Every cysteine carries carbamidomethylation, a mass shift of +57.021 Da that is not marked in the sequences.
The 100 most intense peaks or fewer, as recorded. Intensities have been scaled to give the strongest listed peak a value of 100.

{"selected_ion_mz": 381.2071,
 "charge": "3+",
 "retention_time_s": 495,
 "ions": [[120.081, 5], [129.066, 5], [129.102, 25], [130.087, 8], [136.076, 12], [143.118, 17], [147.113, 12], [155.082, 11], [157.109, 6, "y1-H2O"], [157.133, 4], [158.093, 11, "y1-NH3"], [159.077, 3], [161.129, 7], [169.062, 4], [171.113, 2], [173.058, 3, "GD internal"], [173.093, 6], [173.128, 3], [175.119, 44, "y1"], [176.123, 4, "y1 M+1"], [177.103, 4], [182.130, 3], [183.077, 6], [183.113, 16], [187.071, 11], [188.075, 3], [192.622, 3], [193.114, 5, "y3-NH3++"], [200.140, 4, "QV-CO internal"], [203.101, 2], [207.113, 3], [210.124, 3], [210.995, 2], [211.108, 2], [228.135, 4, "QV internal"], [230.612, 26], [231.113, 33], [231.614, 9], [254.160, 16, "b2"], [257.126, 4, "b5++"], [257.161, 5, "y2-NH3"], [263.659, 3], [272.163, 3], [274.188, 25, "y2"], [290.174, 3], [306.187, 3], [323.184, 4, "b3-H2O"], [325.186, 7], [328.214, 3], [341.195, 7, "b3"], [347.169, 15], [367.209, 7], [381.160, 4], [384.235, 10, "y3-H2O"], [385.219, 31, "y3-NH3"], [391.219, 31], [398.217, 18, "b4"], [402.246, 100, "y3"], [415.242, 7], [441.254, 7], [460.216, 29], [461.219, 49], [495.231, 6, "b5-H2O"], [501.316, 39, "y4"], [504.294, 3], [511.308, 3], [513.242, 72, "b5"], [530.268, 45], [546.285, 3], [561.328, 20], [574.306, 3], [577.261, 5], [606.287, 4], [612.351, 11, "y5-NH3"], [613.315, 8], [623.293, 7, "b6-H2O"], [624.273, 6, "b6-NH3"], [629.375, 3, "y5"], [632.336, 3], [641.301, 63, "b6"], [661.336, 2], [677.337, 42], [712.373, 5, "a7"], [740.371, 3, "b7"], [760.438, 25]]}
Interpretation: RPSGDQVQVR
Assignment confidence: very high, 99%
Formula: C46H80N18O16
Monoisotopic mass: 1140.6000 Da
Precursor error: -0.4 ppm
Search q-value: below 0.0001
Species: Homo sapiens

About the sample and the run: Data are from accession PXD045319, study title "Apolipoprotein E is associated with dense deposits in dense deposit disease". Sample origin: Homo sapiens. FFPE kidney sections; glomeruli laser-microdissected, heat-extracted in Tris/zwittergent, reduced (TCEP), alkylated, trypsin/LysC digested; nanoLC C18 80-min gradient, DDA on Orbitrap Exploris 480 or Q Exactive HF. Recorded for this sample: material: laser-microdissected glomeruli (FFPE kidney biopsy). The peptides result from digestion with trypsin.